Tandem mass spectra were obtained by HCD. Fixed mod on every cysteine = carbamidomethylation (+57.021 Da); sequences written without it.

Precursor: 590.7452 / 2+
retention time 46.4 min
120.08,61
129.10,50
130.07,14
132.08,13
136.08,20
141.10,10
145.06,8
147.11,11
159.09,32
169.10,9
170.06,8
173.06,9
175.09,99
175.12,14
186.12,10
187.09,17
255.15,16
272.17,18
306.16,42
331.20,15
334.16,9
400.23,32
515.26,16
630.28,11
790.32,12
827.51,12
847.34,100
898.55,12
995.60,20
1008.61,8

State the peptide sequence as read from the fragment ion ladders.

The neutral mass calculated from the precursor m/z 590.7452 and charge 2+ is 1179.476 Da.

The y series is read from the C-terminus and starts from water plus a proton (19.018):
y1 175.12: +156.10 = R
y2 272.17: +97.05 = P
y3 400.23: +128.06 = Q
y4 515.26: +115.03 = D
y5 630.28: +115.02 = D
y6 790.32: +160.04 = C(+57.02)
y7 847.34: +57.02 = G
From: last y ion; to: whole peptide (MH+); difference: 333.14 = a gap, perhaps F + W

These singly charged ions give only part of the sequence: <333.14>GCDDQPR.

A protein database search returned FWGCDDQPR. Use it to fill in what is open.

Gap 333.14 -> FW (333.148)
Calculated mass 1179.477 Da; observed 1179.476 Da.

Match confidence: 99%
Annotated peaks: y7 at 847.34, F immonium at 120.08, a2 at 306.16, W immonium at 159.09, y3 at 400.23, y2 at 272.17, y4 at 515.26, y2-NH3 at 255.15, y1 at 175.12, y6 at 790.32, y5 at 630.28, b2 at 334.16